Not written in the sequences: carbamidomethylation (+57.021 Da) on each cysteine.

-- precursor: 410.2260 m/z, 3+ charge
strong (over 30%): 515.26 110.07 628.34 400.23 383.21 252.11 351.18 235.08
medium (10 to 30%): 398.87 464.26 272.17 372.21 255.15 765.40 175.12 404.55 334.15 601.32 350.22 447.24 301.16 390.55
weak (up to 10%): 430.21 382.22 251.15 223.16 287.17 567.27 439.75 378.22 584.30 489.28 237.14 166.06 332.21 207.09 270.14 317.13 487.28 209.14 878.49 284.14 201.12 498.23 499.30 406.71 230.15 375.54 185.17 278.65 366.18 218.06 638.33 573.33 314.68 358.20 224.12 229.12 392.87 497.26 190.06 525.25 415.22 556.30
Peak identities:
- y1, 175.12
- y2, 272.17
- y3, 400.23
- y4, 515.26
- y5, 628.34
- y5^2, 314.68
- y6, 765.40
- y6^2, 383.21
- y7, 878.49
- y7^2, 439.75
- y8^2, 489.28
- y9^3, 372.21
- b2, 252.11
- b3, 351.18
- b4, 464.26
- b5, 601.32
- b5^2, 301.16
- b7^2, 415.22
- y2-17, 255.15
- y3-18, 382.22
- y4-17, 498.23
- b2-17, 235.08
- b3-17, 334.15
- b4-17, 447.24
- b5-17, 584.30
- b7-17^2, 406.71
- a2, 224.12
- a5, 573.33
- prec-17^3, 404.55
- internal-ID-28, 201.12
- internal-HV-28, 209.14
- internal-IH-28, 223.16
- internal-ID, 229.12
- internal-HV, 237.14
- internal-IH, 251.15
- internal-HVI, 350.22
- internal-HID, 366.18
- internal-HVIH, 487.28
- imm H, 110.07
What it could be: {"NHVIHIDQPR": "confident"}
Molecular formula: C53H85N19O15 | Monoisotopic mass: 1227.6473 Da | Precursor error: +7.2 ppm | Explained intensity: 82% | Bonds covered: 9 of 9 | Protein: Neprilysin (MME, P08473) | Organism: Homo sapiens | Measured neutral mass: 1227.656 Da

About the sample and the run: The sample under study is from Homo sapiens. Fragmentation used: HCD.